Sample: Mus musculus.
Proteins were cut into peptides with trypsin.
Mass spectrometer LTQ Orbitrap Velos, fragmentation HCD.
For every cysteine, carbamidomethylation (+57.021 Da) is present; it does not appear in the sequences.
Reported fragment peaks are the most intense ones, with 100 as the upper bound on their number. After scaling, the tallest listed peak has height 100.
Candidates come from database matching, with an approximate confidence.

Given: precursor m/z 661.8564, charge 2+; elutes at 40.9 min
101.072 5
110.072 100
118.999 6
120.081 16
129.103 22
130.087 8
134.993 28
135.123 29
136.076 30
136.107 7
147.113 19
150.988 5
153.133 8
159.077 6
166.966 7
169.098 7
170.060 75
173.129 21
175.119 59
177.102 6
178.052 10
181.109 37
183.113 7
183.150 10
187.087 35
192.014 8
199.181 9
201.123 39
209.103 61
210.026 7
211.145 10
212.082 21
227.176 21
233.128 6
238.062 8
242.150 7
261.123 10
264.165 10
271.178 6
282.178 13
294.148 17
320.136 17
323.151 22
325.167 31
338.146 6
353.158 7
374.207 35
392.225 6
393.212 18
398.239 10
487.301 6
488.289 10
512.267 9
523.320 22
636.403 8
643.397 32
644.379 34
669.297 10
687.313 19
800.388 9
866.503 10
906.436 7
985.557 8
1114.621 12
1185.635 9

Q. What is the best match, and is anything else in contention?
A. {"HAEYSVILQEK[+6.0201]": 0.99}

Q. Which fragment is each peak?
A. 101.072 (imm Q); 110.072 (imm H); 135.123 (y1-18); 136.076 (imm Y); 136.107 (y1-17); 153.133 (y1); 181.109 (a2); 209.103 (b2); 264.165 (y2-18); 282.178 (y2); 320.136 (b3-18); 338.146 (b3); 392.225 (y3-18); 393.212 (y3-17); 512.267 (b9-18(2+)); 523.320 (y4); 636.403 (y5); 669.297 (b6-18); 687.313 (b6); 800.388 (b7); 985.557 (y8); 1114.621 (y9); 1185.635 (y10)